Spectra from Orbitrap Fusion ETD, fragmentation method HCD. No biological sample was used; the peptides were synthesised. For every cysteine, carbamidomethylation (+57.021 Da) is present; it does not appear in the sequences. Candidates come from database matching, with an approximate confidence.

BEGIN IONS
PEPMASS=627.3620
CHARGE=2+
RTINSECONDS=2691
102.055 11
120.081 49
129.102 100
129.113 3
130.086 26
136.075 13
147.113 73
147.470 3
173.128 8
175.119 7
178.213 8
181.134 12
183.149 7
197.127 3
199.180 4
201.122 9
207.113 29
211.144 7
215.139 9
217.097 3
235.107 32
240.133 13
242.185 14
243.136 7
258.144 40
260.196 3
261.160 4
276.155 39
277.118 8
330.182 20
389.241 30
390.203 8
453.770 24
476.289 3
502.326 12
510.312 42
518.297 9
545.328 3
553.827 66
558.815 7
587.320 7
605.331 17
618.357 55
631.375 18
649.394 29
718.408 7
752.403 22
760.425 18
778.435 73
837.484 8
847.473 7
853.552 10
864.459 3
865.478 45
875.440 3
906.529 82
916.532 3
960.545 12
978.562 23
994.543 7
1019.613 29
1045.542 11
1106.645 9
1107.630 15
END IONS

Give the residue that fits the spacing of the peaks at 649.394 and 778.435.
The gap equals 129.041 and corresponds to glutamate (E), which has a residue mass of 129.043.

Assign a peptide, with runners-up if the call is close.
FSIKEFILEK
Confidence: 99%

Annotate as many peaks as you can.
{"immonium E": 102.055, "immonium F": 120.081, "y1-H2O": 129.102, "y1-NH3": 130.086, "y1": 147.113, "int. SI-CO": 173.128, "int. SI": 201.122, "a2": 207.113, "int. LE-CO": 215.139, "b2-H2O": 217.097, "b2": 235.107, "int. IK": 242.185, "int. LE": 243.136, "y2-H2O": 258.144, "int. FI": 261.160, "y2": 276.155, "int. EF": 277.118, "b3-H2O": 330.182, "y3": 389.241, "int. EFI": 390.203, "y7(2+)": 453.770, "b4": 476.289, "y4": 502.326, "y8(2+)": 510.312, "int. IKEF": 518.297, "y9(2+)": 553.827, "b5-H2O": 587.320, "b5": 605.331, "p-H2O(2+)": 618.357, "y5-H2O": 631.375, "y5": 649.394, "b6": 752.403, "y6-H2O": 760.425, "y6": 778.435, "a7": 837.484, "b7-H2O": 847.473, "b7": 865.478, "y7": 906.529, "b8-H2O": 960.545, "b8": 978.562, "y8": 1019.613, "y9": 1106.645}

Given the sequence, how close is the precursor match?
Against the calculated m/z of 627.3606, the error is +2.2 ppm.

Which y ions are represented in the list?
y1, y2, y3, y4, y5, y6, y7, y8 and y9.

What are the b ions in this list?
b2, b4, b5, b6, b7 and b8.